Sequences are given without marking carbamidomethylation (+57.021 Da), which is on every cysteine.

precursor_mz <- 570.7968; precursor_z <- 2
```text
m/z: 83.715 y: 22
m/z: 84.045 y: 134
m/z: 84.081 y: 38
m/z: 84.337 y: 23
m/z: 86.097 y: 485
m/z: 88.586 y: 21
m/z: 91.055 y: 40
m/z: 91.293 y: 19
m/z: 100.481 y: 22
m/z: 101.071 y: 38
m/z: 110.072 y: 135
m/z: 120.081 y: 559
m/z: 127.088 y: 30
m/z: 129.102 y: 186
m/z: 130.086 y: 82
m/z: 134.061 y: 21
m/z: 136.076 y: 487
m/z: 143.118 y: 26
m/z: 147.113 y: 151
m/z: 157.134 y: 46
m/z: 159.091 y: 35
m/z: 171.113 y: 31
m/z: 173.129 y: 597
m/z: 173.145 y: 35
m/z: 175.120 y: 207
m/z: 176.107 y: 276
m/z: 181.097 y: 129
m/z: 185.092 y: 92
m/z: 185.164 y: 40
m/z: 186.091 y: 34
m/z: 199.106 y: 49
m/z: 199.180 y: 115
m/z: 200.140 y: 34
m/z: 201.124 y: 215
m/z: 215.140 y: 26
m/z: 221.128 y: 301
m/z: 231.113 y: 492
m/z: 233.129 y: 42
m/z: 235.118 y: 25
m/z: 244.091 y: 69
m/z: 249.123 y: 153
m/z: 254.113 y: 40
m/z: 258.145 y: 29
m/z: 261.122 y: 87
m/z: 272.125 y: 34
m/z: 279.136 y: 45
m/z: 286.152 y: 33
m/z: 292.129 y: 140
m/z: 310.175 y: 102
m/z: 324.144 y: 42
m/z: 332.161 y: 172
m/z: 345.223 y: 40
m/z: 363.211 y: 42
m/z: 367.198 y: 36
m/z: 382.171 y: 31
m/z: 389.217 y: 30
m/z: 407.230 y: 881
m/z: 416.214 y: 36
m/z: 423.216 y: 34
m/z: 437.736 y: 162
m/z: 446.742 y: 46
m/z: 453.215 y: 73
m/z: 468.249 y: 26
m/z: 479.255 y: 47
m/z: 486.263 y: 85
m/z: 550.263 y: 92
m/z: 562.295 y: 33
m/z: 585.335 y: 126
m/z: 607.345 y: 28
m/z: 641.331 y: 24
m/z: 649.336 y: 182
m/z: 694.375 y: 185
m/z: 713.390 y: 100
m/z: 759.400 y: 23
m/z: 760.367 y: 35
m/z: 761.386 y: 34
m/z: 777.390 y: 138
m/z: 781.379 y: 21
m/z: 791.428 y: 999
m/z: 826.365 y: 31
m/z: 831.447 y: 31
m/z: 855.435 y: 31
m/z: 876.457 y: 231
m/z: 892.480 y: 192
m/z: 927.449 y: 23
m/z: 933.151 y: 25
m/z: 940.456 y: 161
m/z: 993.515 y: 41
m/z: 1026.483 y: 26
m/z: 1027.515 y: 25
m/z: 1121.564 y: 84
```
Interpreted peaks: 147.113 y1 +K, 310.175 y2 +Y, 407.230 y3 +P, 607.345 y5 +SI, 694.375 y6 +S, 791.428 y7 +P, 892.480 y8 +T, 446.742 y8++, 993.515 y9 +T, 249.123 b2 +FT, 129.102 y1-H2O, 130.086 y1-NH3, 389.217 y3-H2O, 437.736 y8-H2O++, 231.113 b2-H2O, 332.161 b3-H2O, 221.128 a2, 171.113 internal TP-CO, 173.129 internal SI-CO, 181.097 internal TP-H2O, 185.092 internal PS, 199.106 internal TP, 201.124 internal SI, 233.129 internal PY-CO, 254.113 internal PSS-H2O, 261.122 internal PY, 272.125 internal PSS, 84.081 K-NH3 immonium, 86.097 L/I immonium, 120.081 F immonium, 136.076 Y immonium
Best candidate: FTTPSSIPYK, 90%
Modified residues: none | Formula: C54H81N11O16 | Monoisotopic mass: 1139.5863 Da | Precursor error: -6.3 ppm | Bonds covered: 8 of 9 | Protein: GUP1 protein (SMACR_05771, A0A8S8ZQ48) | Neutral mass: 1139.579 Da | Order taken from the database: S6-I7

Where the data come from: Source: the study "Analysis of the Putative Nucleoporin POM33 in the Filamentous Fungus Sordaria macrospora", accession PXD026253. The origin of the sample is Sordaria macrospora. The study asks which proteins interact with the putative nucleoporin POM33 in Sordaria macrospora, and whether it anchors the STRIPAK complex. TagRFP-T pulldowns from a POM33-TagRFP-T complemented deletion strain were compared with a free TagRFP-T control strain, with three biological replicates in two independent experiments, followed by label-free quantification. Enzymatic digestion was performed using trypsin. Measured on Q Exactive HF. Charge deconvolution was applied to those fragments whose charge was readable.